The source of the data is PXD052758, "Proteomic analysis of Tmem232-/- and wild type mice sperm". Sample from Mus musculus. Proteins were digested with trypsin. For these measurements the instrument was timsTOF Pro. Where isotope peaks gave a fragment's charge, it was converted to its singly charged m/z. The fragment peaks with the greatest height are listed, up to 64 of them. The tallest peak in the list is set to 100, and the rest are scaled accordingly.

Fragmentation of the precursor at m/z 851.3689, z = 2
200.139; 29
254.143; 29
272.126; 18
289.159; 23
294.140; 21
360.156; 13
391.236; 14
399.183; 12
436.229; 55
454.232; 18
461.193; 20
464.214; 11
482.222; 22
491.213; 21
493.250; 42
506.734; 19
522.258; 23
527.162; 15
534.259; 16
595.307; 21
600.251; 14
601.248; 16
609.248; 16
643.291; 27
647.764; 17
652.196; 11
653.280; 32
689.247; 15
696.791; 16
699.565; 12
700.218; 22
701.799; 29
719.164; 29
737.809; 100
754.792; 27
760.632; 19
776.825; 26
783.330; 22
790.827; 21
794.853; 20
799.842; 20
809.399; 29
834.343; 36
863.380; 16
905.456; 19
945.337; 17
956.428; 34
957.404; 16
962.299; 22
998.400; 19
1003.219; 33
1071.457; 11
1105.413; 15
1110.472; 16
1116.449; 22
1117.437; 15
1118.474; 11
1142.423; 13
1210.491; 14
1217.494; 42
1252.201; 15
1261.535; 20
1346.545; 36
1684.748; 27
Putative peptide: NIQETC(cam)M(ox)SQTGFNR
Match confidence: 99%
Modified residues: carbamidomethylation on C6 and oxidation on M7
Formula: C67H108N22O26S2
Calculated monoisotopic mass: 1700.7247 Da
Matched intensity: 30%
Bonds covered: 9 of 13
Protein's organism: Mus musculus
Neutral mass: 1700.723 Da
Peak assignments: 737.809 -> y12++, 436.229 -> y3+, 1217.494 -> y10+, 493.250 -> y4+, 1346.545 -> y11+, 956.428 -> y8+, 200.139 -> a2+, 809.399 -> y7+, 289.159 -> y2+, 1116.449 -> y9+, 609.248 -> y10++, 600.251 -> y10-H2O++